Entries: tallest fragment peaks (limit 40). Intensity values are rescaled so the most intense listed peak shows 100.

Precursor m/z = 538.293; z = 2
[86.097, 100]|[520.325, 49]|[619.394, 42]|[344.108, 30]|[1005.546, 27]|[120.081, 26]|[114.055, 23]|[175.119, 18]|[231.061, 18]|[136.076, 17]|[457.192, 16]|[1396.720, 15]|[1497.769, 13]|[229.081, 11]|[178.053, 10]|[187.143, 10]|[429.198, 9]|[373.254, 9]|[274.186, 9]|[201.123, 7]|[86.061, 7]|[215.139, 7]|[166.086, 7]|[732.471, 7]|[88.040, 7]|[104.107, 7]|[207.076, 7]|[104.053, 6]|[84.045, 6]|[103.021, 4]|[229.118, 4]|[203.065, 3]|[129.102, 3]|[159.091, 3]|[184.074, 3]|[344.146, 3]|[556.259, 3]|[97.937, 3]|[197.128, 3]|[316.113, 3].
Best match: [Acetyl]-ADDLVFVVR
Certainty: confident
PTMs: acetylation on the N-terminus | Calculated mass: 1074.5710 Da | Explained intensity: 73% | Cleavages seen: 8 of 8 | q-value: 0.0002 | Protein's organism: Nematostella vectensis | Residues the ladder does not order: none
Ion assignments: {"175.119": "y1", "274.186": "y2", "373.254": "y3", "520.325": "y4", "619.394": "y5", "732.471": "y6", "114.055": "b1", "229.081": "b2", "344.108": "b3", "457.192": "b4", "556.259": "b5", "86.061": "a1", "316.113": "a3", "429.198": "a4", "201.123": "internal-DL-CO", "203.065": "internal-DD-CO", "229.118": "internal-DL", "231.061": "internal-DD", "344.146": "internal-DDL", "86.097": "imm L/I", "88.040": "imm D", "120.081": "imm F"}

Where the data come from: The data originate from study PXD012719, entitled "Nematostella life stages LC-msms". organism=Nematostella vectensis. Enzymatic digestion was performed using trypsin. Tandem mass spectra were obtained on Q Exactive. Fragments with a clear isotope pattern were recalculated as singly charged ions.